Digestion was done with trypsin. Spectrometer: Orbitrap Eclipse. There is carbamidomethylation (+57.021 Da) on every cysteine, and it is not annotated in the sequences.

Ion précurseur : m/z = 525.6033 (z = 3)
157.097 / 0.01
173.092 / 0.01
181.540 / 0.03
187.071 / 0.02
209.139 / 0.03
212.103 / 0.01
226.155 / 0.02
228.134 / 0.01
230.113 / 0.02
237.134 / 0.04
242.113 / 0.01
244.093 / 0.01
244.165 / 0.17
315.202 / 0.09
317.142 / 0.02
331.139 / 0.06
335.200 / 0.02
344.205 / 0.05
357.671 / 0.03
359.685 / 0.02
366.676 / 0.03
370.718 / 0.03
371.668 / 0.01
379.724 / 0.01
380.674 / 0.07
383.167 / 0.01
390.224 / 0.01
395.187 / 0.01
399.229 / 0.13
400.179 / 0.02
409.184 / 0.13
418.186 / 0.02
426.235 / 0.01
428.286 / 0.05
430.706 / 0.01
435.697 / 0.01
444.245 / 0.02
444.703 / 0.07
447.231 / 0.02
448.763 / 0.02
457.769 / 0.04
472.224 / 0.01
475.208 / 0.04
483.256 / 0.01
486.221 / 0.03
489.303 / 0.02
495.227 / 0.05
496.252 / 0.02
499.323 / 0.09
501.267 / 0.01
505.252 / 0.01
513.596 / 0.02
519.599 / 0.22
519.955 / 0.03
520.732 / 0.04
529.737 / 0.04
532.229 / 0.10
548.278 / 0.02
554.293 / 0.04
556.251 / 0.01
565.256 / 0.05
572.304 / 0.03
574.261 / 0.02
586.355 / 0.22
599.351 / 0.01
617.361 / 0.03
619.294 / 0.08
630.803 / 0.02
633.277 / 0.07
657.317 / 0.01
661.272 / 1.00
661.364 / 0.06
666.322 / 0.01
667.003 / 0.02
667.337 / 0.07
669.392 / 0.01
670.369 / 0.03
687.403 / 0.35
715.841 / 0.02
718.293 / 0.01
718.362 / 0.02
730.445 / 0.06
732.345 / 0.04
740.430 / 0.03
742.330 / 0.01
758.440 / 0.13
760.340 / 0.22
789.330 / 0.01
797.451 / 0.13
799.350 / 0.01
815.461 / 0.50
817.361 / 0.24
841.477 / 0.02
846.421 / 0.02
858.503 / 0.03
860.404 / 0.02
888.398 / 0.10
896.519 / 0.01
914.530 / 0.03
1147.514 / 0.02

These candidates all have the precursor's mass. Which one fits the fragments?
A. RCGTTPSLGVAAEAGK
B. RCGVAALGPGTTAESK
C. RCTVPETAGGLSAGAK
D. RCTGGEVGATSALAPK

It is D, RCTGGEVGATSALAPK.

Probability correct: 99%
Ions assigned:
y2+	244.165
y3+	315.202
y4+	428.286
y5+	499.323
y6+	586.355
y7+	687.403
y7++	344.205
y8+	758.440
y8++	379.724
y9+	815.461
y10+	914.530
y10++	457.769
b2+	317.142
b3+	418.186
b4+	475.208
b5+	532.229
b6+	661.272
b6++	331.139
b7+	760.340
b7++	380.674
b8+	817.361
b8++	409.184
b9+	888.398
b9++	444.703
b10++	495.227
b12+	1147.514
b12++	574.261
b13++	630.803
b14++	666.322
y2-H2O+	226.155
y7-H2O+	669.392
y7-H2O++	335.200
y8-H2O+	740.430
y8-H2O++	370.718
y9-H2O+	797.451
y9-H2O++	399.229
y10-H2O+	896.519
y10-H2O++	448.763
b3-H2O+	400.179
b7-H2O+	742.330
b7-H2O++	371.668
b8-H2O+	799.350
b9-H2O++	435.697
b10-H2O++	486.221
b11-H2O++	529.737
b12-H2O++	565.256
b14-H2O++	657.317
a6+	633.277
a7+	732.345
a9+	860.404
prec-H2O+++	519.599
internal VG	157.097
internal AT	173.092
internal GE	187.071
internal GAT-H2O	212.103
internal VGA	228.134
internal GAT	230.113
internal GGE	244.093